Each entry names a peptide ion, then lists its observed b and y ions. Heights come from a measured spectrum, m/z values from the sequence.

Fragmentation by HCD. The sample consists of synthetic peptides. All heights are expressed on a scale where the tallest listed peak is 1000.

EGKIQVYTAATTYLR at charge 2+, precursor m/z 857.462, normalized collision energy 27
  175.119=67 (y1+)
  288.203=20 (y2+)
  315.166=205 (b3+)
  428.250=422 (b4+)
  552.314=53 (y4+)
  556.309=189 (b5+)
  653.362=69 (y5+)
  655.377=257 (b6+)
  724.399=145 (y6+)
  764.430=207 (y13++)
  792.941=90 (y14++)
  795.436=183 (y7+)
  818.441=85 (b7+)
  896.484=340 (y8+)
  919.488=25 (b8+)
  990.525=24 (b9+)
  1059.547=1000 (y9+)
  1158.615=544 (y10+)
  1286.674=877 (y11+)
  1399.758=334 (y12+)

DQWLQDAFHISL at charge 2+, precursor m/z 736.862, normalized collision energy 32
  110.071=68 (imm. H)
  132.102=19 (y1+)
  219.134=70 (y2+)
  244.093=1000 (b2+)
  332.218=11 (y3+)
  430.172=355 (b3+)
  465.738=3 (y8++)
  469.277=200 (y4+)
  543.256=77 (b4+)
  571.257=21 (b9++)
  615.319=8 (y10++)
  616.345=59 (y5+)
  671.315=37 (b5+)
  687.382=50 (y6+)
  786.342=3 (b6+)
  802.409=96 (y7+)
  857.379=6 (b7+)
  930.468=123 (y8+)
  1004.447=4 (b8+)
  1043.552=152 (y9+)
  1141.506=15 (b9+)
  1229.631=92 (y10+)
  1254.590=6 (b10+)

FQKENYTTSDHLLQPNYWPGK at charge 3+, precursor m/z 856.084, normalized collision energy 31
  147.113=132 (y1+)
  204.134=201 (y2+)
  276.134=173 (b2+)
  301.187=1000 (y3+)
  404.229=14 (b3+)
  487.266=167 (y4+)
  533.272=114 (b4+)
  647.315=33 (b5+)
  650.330=38 (y5+)
  676.299=100 (b11++)
  732.841=50 (b12++)
  764.373=27 (y6+)
  789.383=47 (b13++)
  810.378=42 (b6+)
  853.413=69 (b14++)
  861.425=279 (y7+)
  878.936=23 (y15++)
  911.426=21 (b7+)
  958.961=35 (b16++)
  960.468=20 (y16++)
  989.484=46 (y8+)
  1017.489=13 (y17++)
  1040.492=28 (b17++)
  1082.011=24 (y18++)
  1102.568=111 (y9+)
  1133.532=22 (b18++)
  1146.058=41 (y19++)
  1214.532=52 (b10+)
  1464.675=19 (b12+)
  1705.818=26 (b14+)

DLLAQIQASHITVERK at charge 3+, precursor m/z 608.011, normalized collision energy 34
  147.113=55 (y1+)
  229.118=1000 (b2+)
  303.214=83 (y2+)
  316.690=3 (y5++)
  342.202=313 (b3+)
  373.232=5 (y6++)
  413.239=74 (b4+)
  432.257=48 (y3+)
  441.761=49 (y7++)
  485.277=52 (y8++)
  520.796=92 (y9++)
  531.325=42 (y4+)
  541.298=15 (b5+)
  584.825=135 (y10++)
  632.373=169 (y5+)
  641.367=271 (y11++)
  646.354=3 (b12++)
  654.382=5 (b6+)
  705.397=157 (y12++)
  740.915=462 (y13++)
  745.457=78 (y6+)
  760.409=4 (b14++)
  797.457=208 (y14++)
  882.516=59 (y7+)
  969.548=81 (y8+)
  1040.585=88 (y9+)
  1168.643=20 (y10+)

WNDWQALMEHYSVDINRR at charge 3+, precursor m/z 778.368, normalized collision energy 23
  175.119=78 (y1+)
  279.677=103 (y4++)
  301.130=229 (b2+)
  416.156=203 (b3+)
  558.347=22 (y4+)
  580.302=102 (y9++)
  602.236=100 (b4+)
  644.823=105 (y10++)
  710.344=346 (y11++)
  730.294=40 (b5+)
  766.886=331 (y12++)
  802.404=796 (y13++)
  866.433=701 (y14++)
  959.473=529 (y15++)
  1016.987=1000 (y16++)
  1074.008=349 (y17++)
  1079.992=173 (b17++)

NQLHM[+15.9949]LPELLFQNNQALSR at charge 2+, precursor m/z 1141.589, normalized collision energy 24
  175.119=53 (y1+)
  243.109=84 (b2+)
  262.151=112 (y2+)
  356.193=61 (b3+)
  446.272=80 (y4+)
  493.252=262 (b4+)
  640.287=345 (b5+)
  688.374=51 (y6+)
  753.371=986 (b6+)
  802.417=114 (y7+)
  930.475=121 (y8+)
  963.996=580 (y16++)
  979.467=73 (b8+)
  1020.538=325 (y17++)
  1077.544=202 (y9+)
  1084.568=99 (y18++)
  1092.551=122 (b9+)
  1190.628=152 (y10+)
  1205.635=159 (b10+)
  1303.712=89 (y11+)
  1352.703=78 (b11+)
  1480.762=54 (b12+)
  1529.807=1000 (y13+)
  1642.891=263 (y14+)
  1708.848=51 (b14+)
  1789.927=215 (y15+)
  1926.985=50 (y16+)

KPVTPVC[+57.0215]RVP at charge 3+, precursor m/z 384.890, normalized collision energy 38
  116.071=372 (y1+)
  215.139=61 (y2+)
  226.155=139 (b2+)
  325.223=185 (b3+)
  371.240=110 (y3+)
  426.271=1000 (b4+)
  523.324=51 (b5+)
  531.271=990 (y4+)
  630.339=166 (y5+)
  727.392=64 (y6+)